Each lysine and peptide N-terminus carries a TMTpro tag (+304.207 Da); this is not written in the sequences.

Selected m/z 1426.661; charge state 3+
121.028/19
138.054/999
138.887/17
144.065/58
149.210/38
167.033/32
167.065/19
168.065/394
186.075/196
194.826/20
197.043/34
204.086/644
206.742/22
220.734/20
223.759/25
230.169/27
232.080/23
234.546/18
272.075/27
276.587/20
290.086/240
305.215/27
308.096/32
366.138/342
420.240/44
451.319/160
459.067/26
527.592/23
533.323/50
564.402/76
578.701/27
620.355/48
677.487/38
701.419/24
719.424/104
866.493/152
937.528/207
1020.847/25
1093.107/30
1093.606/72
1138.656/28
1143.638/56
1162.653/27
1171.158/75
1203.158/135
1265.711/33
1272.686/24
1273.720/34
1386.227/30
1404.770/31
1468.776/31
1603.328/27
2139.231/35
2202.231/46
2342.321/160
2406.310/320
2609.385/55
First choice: DLSVFAPN[Glycan:HexNAc4Hex4NeuGc2]M[Oxidation]TEIIK isolated at M+1
Posterior probability: 90%
Runners-up: n/a
Intensity explained: 73%
Organism: Mus musculus
Measured neutral mass: 4276.961 Da (M+1 peak)
Interpreted peaks: 451.319: y1, 564.402: y2, 677.487: y3, 1265.711: y8, 420.240: b1, 533.323: b2, 620.355: b3, 719.424: b4, 866.493: b5, 937.528: b6, 701.419: b4-H2O, 138.054: oxonium HexNAc fragment, 144.065: oxonium HexNAc fragment, 168.065: oxonium HexNAc-2H2O, 186.075: oxonium HexNAc-H2O, 204.086: oxonium HexNAc, 290.086: oxonium NeuGc-H2O, 308.096: oxonium NeuGc, 366.138: oxonium HexHexNAc, 1203.158: Y1²⁺, 2202.231: Y0, 305.215: whole tag

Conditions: The sample under study is from Mus musculus. Sample conditions: strain: C57BL/6J; genotype: wild type; mixed in run: ages 6, 15, 24 and 30 months. Protein cleavage by trypsin. The instrument was Orbitrap Fusion Lumos.